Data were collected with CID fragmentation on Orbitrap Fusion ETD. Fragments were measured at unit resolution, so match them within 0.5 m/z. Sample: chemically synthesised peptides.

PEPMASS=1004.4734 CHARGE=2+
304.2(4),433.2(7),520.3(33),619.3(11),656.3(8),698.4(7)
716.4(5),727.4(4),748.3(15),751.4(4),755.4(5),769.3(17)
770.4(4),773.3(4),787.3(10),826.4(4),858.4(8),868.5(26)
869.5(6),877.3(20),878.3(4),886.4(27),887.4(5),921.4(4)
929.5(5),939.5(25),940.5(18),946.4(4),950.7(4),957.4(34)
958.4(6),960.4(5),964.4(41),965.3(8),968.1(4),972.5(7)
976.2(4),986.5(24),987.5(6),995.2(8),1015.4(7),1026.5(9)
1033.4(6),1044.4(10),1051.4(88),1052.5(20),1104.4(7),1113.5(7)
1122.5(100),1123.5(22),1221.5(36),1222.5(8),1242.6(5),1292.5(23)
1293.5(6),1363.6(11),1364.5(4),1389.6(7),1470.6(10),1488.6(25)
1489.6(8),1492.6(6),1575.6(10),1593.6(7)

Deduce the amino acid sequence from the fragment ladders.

The precursor at m/z 1004.4734 with charge 2+ has a neutral mass of 2006.932 Da.

y ions in order from the C-terminus, measured from water plus a proton (19.018):
y2 304.2: +285.2 = a gap that could be E + R, or V + W
y3 433.2: +129.0 = E
y4 520.3: +87.1 = S
y5 619.3: +99.0 = V
y6 748.3: +129.0 = E
y7 877.3: +129.0 = E
y8 964.4: +87.1 = S
y9 1051.4: +87.0 = S
y10 1122.5: +71.1 = A
y11 1221.5: +99.0 = V
y12 1292.5: +71.0 = A
y13 1363.6: +71.1 = A
y14 1492.6: +129.0 = E
y15 1593.6: +101.0 = T
From the final y ion to the whole peptide (MH+): 414.3 = an unassigned stretch

Take a proton (1.007) as the start and read the b series from the N-terminus:
b? 716.4: +715.4 = an unassigned stretch
b? 787.3: +70.9 = A
b? 886.4: +99.1 = V
b? 957.4: +71.0 = A
b? 1044.4: +87.0 = S
b? 1389.6: +345.2 = an unassigned stretch
b? 1488.6: +99.0 = V

Together the steps give [gap 414.3]TEAAVASSEEVSE[gap 285.2], with each open stretch written as its mass.

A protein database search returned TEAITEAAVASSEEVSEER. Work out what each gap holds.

The gap of 414.3 is TEAI, calculated 414.211.
The gap of 285.2 is ER, calculated 285.144.
Calculated mass 2006.928 Da; observed 2006.932 Da.

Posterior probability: 99%
Marked peaks: 304.2 y(2), 433.2 y(3), 520.3 y(4), 619.3 y(5), 748.3 y(6), 877.3 y(7), 964.4 y(8), 1051.4 y(9), 1122.5 y(10), 1221.5 y(11), 1292.5 y(12), 1363.6 y(13), 1492.6 y(14), 1593.6 y(15), 716.4 b(7), 787.3 b(8), 886.4 b(9), 957.4 b(10), 1044.4 b(11), 1389.6 b(14), 1488.6 b(15), 946.4 y(8)-H2O, 1033.4 y(9)-H2O, 1104.4 y(10)-H2O, 698.4 b(7)-H2O, 769.3 b(8)-H2O, 868.5 b(9)-H2O, 939.5 b(10)-H2O, 1026.5 b(11)-H2O, 1113.5 b(12)-H2O, 1242.6 b(13)-H2O, 1470.6 b(15)-H2O, 858.4 a(9), 929.5 a(10), 1575.6 b(16) or y(15)-H2O, 770.4 b(8)-H2O isotope, 869.5 b(9)-H2O isotope, 878.3 y(7) isotope, 887.4 b(9) isotope, 940.5 b(10)-H2O isotope, 958.4 b(10) isotope, 965.3 y(8) isotope, 1052.5 y(9) isotope, 1123.5 y(10) isotope, 1222.5 y(11) isotope, 1293.5 y(12) isotope, 1364.5 y(13) isotope, 1489.6 b(15) isotope